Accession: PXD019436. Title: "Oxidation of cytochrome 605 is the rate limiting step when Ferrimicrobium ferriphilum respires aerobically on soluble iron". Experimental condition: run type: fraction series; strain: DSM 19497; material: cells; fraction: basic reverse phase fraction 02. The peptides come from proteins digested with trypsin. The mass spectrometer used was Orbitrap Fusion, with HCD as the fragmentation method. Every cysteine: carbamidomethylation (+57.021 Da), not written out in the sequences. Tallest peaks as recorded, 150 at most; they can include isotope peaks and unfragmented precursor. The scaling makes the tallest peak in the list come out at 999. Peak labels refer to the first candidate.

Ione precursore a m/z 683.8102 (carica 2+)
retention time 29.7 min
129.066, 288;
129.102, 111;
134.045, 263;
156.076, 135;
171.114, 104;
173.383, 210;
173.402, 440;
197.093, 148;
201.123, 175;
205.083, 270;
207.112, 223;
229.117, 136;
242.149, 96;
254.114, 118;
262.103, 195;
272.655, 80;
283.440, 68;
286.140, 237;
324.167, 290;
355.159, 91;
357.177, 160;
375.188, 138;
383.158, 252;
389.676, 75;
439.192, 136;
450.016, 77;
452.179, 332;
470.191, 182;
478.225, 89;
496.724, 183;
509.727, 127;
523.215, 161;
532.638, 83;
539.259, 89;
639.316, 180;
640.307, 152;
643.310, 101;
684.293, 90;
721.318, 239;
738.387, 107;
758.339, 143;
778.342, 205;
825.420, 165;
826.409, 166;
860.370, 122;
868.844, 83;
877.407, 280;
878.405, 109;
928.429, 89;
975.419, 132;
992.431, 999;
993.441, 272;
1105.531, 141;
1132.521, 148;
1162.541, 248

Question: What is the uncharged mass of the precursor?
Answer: 1365.606 Da, the result of (m/z minus 1.00728) times 2.

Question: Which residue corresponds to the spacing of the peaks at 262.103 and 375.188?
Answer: Taking the difference yields 113.085, in agreement with leucine or isoleucine (L/I), residue mass 113.084.

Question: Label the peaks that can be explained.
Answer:
m/z 992.431: b9
m/z 129.066: GA internal
m/z 877.407: b8
m/z 993.441: b9 13C
m/z 205.083: y2
m/z 134.045: y1
m/z 1162.541: b11
m/z 721.318: b6
m/z 286.140: EGV internal
m/z 207.112: a2
m/z 778.342: b7
m/z 262.103: y3
m/z 496.724: b9++
m/z 201.123: DL-CO internal
m/z 357.177: y4-H2O
m/z 640.307: y12++
m/z 1132.521: y11
m/z 1105.531: b10
m/z 375.188: y4
m/z 229.117: DL internal
m/z 975.419: b9-NH3
m/z 860.370: b8-NH3
m/z 878.405: b8 13C
m/z 171.114: LG internal
m/z 242.149: LGA internal
m/z 478.225: b4
m/z 389.676: b7++

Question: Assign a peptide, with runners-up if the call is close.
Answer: {"SFKDNEGVDLGAD": "99%"}